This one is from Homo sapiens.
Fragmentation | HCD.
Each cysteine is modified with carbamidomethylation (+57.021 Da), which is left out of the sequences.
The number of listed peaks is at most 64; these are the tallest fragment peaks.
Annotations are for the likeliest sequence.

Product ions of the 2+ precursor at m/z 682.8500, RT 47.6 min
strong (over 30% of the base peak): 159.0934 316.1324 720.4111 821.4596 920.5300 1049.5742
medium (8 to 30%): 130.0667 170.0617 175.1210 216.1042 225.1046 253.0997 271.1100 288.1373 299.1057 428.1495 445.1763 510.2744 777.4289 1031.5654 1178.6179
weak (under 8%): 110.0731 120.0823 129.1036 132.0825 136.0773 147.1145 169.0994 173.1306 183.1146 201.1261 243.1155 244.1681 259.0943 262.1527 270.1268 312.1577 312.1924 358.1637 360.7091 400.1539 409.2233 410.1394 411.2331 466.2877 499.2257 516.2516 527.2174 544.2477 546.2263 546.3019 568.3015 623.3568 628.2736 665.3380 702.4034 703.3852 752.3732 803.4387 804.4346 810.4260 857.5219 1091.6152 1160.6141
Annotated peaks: 120.08 [immonium F] | 159.09 [immonium W] | 173.13 [int. VT-CO] | 175.12 [y1] | 183.11 [int. VT-H2O] | 201.13 [int. VT] | 259.09 [int. EE] | 262.15 [y2] | 288.14 [a2] | 312.19 [int. TPL] | 316.13 [b2] | 358.16 [int. EEV] | 360.71 [y6^2] | 409.22 [y3] | 411.23 [y7^2] | 445.18 [b3] | 510.27 [y4] | 516.25 [a4] | 544.25 [b4] | 546.30 [int. PLTFS] | 623.36 [y5] | 702.40 [y6-H2O] | 703.39 [y6-NH3] | 720.41 [y6] | 804.43 [y7-NH3] | 821.46 [y7] | 920.53 [y8] | 1031.57 [y9-H2O] | 1049.57 [y9] | 1160.61 [y10-H2O] | 1178.62 [y10]
Proposed sequence: WEEVTPLTFSR
Chance of being right: 0.99
Molecular formula: C63H93N15O19 | Error: +6.0 ppm | Explained intensity: 68% | Observed mass: 1363.685 Da | Residues the ladder does not order: none